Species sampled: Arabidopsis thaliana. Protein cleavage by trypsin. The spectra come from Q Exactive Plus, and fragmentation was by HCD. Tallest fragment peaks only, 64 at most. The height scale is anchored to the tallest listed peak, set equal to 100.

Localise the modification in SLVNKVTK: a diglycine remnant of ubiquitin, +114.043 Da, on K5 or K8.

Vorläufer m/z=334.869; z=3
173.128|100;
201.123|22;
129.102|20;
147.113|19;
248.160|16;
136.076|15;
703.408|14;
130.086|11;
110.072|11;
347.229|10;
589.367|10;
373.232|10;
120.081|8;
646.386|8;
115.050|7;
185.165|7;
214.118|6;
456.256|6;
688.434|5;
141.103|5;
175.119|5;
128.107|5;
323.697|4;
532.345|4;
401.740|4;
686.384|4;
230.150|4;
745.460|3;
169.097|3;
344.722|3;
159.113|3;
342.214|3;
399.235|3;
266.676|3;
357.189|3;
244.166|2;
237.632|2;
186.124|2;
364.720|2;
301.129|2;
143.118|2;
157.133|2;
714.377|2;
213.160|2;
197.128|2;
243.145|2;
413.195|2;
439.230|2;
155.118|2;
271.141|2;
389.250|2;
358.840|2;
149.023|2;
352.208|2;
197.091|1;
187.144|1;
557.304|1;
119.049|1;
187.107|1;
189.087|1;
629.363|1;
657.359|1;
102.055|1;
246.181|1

The site turns out to be K5: SLVNK[GG]VTK. Ion evidence (y1 at 147.113, y2 at 248.160 and y3 at 347.229) fits K5, not K8.

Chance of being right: 99%
Marked peaks:
y1: 147.113
y2: 248.160
y3: 347.229
y4: 589.367
y5: 703.408
y5^2: 352.208
y6^2: 401.740
b2: 201.123
y1-H2O: 129.102
y1-NH3: 130.086
y2-H2O: 230.150
y5-NH3: 686.384
a2: 173.128
int. LV-CO: 185.165
int. VN-CO: 186.124
int. LV: 213.160
int. VN: 214.118
int. K[GG]V: 342.214
int. NK[GG]: 357.189
int. VNK[GG]: 456.256
int. NK[GG]VT: 557.304